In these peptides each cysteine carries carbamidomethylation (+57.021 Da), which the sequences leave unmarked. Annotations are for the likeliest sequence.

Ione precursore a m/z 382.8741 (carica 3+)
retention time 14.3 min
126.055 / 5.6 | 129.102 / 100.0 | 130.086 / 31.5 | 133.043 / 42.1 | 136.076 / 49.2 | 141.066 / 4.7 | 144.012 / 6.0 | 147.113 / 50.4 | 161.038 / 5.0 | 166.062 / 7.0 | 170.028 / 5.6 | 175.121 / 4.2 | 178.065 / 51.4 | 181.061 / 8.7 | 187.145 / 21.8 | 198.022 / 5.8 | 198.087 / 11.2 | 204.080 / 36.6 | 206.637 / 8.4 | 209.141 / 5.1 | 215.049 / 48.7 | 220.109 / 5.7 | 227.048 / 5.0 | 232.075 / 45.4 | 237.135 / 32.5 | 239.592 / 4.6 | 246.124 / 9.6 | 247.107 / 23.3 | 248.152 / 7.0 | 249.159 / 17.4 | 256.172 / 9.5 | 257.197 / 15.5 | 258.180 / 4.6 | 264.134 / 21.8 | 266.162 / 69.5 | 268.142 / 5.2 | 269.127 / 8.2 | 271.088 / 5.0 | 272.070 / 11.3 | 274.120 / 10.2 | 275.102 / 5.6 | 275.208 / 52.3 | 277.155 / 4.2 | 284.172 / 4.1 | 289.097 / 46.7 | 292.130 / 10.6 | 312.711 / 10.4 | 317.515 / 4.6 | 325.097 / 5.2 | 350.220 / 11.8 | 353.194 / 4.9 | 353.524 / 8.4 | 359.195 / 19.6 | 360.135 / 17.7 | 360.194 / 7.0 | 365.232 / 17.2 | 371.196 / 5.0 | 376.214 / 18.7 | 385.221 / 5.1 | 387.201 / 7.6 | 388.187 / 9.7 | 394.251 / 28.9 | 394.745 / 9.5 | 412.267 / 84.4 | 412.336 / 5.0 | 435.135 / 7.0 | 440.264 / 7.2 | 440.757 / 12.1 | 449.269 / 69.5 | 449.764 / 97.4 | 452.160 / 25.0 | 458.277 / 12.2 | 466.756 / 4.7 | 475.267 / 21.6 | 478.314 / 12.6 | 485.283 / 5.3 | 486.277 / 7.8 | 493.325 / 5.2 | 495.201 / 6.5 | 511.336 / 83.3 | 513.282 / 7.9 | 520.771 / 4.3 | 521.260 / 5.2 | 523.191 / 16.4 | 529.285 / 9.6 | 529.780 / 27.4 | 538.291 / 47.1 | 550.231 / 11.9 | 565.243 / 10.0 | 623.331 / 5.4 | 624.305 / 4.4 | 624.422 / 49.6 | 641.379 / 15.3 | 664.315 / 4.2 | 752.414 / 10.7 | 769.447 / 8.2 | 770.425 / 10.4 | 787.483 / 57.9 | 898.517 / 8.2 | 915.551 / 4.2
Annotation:
129.102  y1-H2O
130.086  y1-NH3
133.043  imm(C(cam))
136.076  imm(Y)
147.113  y1
204.080  a2
206.637  y3++
209.141  VH-CO internal
232.075  b2
237.135  VH internal
249.159  YI-CO internal
256.172  y4++
257.197  y2-H2O
258.180  y2-NH3
264.134  QY-CO internal
266.162  HK internal
275.208  y2
277.155  YI internal
289.097  CQ internal
292.130  QY internal
312.711  y5++
350.220  IVH internal
359.195  y8+++
360.135  b3
365.232  VHK internal
412.267  y3
449.764  y7-NH3++
452.160  CQY internal
458.277  y7++
478.314  IVHK internal
493.325  y4-H2O
511.336  y4
513.282  YIVH internal
529.780  y8-NH3++
538.291  y8++
565.243  CQYI internal
624.422  y5
787.483  y6
898.517  y7-NH3
915.551  y7
Call: ACQYIVHKK
Assignment confidence: near certain
Modified residues: only the fixed ones | Chemical formula: C51H83N15O13S | Precursor mass error: -0.9 ppm | Backbone bonds with an ion: 8 of 8 | Stretches of unproven order: none

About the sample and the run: Biological source: Dicentrarchus labrax. The digesting enzyme was trypsin. Analysis was carried out on Orbitrap Exploris 480.